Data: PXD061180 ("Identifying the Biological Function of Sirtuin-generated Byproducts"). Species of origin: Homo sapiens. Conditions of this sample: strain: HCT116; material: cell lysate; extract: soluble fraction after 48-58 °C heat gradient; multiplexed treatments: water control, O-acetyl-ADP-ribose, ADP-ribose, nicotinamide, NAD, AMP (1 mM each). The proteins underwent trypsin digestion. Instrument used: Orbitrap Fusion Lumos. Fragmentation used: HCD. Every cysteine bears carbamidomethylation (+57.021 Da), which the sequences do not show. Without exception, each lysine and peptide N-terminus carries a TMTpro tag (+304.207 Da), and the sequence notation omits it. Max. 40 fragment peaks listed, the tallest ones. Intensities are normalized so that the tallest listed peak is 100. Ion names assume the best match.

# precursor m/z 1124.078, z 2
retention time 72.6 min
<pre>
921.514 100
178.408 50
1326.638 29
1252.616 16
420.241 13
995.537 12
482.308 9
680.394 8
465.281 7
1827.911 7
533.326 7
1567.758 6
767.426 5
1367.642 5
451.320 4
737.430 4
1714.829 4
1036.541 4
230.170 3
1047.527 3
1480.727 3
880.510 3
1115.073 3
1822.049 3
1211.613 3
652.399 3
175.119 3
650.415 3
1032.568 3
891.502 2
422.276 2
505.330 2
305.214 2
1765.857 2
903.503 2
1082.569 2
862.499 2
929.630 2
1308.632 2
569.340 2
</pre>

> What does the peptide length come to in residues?
The peptide is 18 residues long.

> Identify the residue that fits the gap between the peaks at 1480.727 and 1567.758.
Observed difference: 87.031. Matching residue: serine (S). Residue mass: 87.032.

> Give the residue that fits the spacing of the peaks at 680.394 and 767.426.
Delta = 87.032; match: serine (S) (residue mass 87.032).

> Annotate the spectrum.
175.119 -> y1, 482.308 -> y4, 569.340 -> y5, 737.430 -> y7, 921.514 -> y9, 1036.541 -> y10, 1252.616 -> y12, 1367.642 -> y13, 1480.727 -> y14, 1567.758 -> y15, 1714.829 -> y16, 1827.911 -> y17, 420.241 -> b1, 533.326 -> b2, 680.394 -> b3, 767.426 -> b4, 880.510 -> b5, 995.537 -> b6, 1082.569 -> b7, 1211.613 -> b8, 1326.638 -> b9, 1765.857 -> b14, 465.281 -> y4-NH3, 903.503 -> y9-H2O, 862.499 -> b5-H2O, 1308.632 -> b9-H2O, 505.330 -> a2, 652.399 -> a3, 1115.073 -> precursor-H2O^2, 305.214 -> cleaved tag

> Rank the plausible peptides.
{"DLFSLDSEDPSPASPPLR": "99%"}